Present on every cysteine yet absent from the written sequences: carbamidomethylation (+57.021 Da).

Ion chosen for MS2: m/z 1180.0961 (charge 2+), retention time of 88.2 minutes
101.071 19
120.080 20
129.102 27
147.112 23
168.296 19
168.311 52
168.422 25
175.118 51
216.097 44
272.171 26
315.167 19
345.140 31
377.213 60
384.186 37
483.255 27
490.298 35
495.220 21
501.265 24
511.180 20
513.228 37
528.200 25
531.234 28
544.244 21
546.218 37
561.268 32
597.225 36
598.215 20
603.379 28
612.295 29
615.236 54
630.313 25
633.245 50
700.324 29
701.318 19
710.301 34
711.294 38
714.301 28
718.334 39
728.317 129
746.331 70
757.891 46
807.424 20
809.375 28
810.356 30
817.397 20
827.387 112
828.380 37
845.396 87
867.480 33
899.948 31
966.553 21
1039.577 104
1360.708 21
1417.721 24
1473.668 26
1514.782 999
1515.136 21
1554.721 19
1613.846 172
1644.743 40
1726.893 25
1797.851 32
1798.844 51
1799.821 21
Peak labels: y1+ +R at 175.12, y3+ +TT at 377.21, y4+ +I at 490.30, y5+ +L at 603.38, y7+ +TY at 867.48, y8+ +V at 966.55, y12+ at 1360.71, y13+ +G at 1417.72, y14+ +P at 1514.78, y14++ at 757.89, y15+ +V at 1613.85, y15++ at 807.42, b2+ +SQ at 216.10, b3+ +E at 345.14, b6+ +SGG at 546.22, b7+ +S at 633.25, b8+ +I at 746.33, b9+ +V at 845.40, b6-H2O+ at 528.20, b7-H2O+ at 615.24, b8-H2O+ at 728.32, b9-H2O+ at 827.39, b9-NH3+ at 828.38, a8+ at 718.33, a9+ at 817.40, internal GGSI at 315.17, imm Q at 101.07
ID: SQESGGSIVPGGSSYVTYLITTR
Reliability: 99%
Other candidates: -
Molecular formula: C102H163N27O37
Precursor error: +3.1 ppm
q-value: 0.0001
Species: Marchantia polymorpha
Observed mass: 2358.178 Da
Stretches of unproven order: S1-Q2, S4-G6, G12-Y15, T17-Y18

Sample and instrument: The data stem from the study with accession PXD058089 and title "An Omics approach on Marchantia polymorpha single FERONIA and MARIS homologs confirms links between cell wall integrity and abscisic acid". The material is from Marchantia polymorpha. Conditions of this sample: run type: fraction series; material: thallus with rhizoids; pooled conditions: Tak-1, Tak-2, Mpfer-1, Mpmri-1; extract: strong cation exchange fractionation; fraction: SCX fraction 7. Proteins were digested with trypsin. Fragmentation was carried out by HCD, with Q Exactive Plus as the instrument.